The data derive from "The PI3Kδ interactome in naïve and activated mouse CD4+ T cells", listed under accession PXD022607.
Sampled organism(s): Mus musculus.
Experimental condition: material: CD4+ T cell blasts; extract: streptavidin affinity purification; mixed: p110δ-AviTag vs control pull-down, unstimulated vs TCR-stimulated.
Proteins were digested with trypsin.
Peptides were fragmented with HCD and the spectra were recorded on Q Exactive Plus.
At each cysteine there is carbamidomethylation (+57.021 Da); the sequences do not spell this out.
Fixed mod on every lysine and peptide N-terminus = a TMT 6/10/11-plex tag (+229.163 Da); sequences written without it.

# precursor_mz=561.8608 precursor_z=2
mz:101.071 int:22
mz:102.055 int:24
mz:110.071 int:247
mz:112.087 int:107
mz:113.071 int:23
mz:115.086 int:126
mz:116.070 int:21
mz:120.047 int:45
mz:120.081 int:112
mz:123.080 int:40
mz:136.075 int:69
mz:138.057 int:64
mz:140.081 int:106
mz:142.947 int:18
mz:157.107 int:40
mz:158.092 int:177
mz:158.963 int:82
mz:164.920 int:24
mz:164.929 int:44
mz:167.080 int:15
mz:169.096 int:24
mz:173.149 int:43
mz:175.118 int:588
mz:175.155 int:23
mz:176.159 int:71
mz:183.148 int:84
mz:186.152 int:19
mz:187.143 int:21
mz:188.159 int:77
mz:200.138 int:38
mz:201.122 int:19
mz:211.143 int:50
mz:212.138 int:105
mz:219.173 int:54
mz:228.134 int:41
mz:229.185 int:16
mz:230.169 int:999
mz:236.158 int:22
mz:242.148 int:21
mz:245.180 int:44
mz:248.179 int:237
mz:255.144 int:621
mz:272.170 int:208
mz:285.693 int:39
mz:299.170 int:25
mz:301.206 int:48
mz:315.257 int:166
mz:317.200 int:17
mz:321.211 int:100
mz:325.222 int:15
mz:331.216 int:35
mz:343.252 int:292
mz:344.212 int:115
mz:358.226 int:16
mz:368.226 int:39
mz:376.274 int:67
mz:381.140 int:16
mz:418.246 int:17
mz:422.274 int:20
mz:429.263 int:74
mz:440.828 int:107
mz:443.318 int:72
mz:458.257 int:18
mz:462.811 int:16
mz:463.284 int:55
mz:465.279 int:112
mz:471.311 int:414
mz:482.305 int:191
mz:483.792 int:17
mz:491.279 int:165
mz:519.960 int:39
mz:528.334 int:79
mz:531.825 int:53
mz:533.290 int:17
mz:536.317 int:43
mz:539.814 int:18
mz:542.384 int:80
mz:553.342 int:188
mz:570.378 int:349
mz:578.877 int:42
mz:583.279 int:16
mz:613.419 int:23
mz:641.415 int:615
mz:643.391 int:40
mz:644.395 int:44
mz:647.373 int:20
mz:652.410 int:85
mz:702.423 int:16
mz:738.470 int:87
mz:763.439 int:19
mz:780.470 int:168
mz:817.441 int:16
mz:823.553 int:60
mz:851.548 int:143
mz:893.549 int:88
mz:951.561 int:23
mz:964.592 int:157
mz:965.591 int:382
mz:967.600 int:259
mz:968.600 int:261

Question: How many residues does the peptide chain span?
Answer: It contains 8 residues.

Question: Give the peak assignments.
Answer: {"230.169": "whole tag", "255.144": "y2-NH3", "641.415": "b4", "175.118": "y1", "471.311": "b2", "570.378": "b3", "343.252": "b1", "272.170": "y2", "482.305": "y4", "553.342": "y5", "158.092": "y1-NH3", "780.470": "y7", "315.257": "a1", "851.548": "b6", "465.279": "y4-NH3", "112.087": "R-NH3 immonium", "738.470": "b5", "652.410": "y6", "183.148": "internal PI-CO", "542.384": "a3", "443.318": "a2", "823.553": "a6", "211.143": "internal PI", "536.317": "y5-NH3", "228.134": "internal QV", "157.107": "y1-H2O", "368.226": "y3-NH3", "200.138": "internal QV-CO", "299.170": "internal QVA", "169.096": "internal AP", "613.419": "a4", "101.071": "Q immonium", "763.439": "y7-NH3"}

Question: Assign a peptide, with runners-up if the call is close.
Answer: LQVAPIPR
How sure: near certain

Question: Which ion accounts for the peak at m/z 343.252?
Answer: The identity of the m/z 343.252 peak is b1: the first residue (L), charge 1+.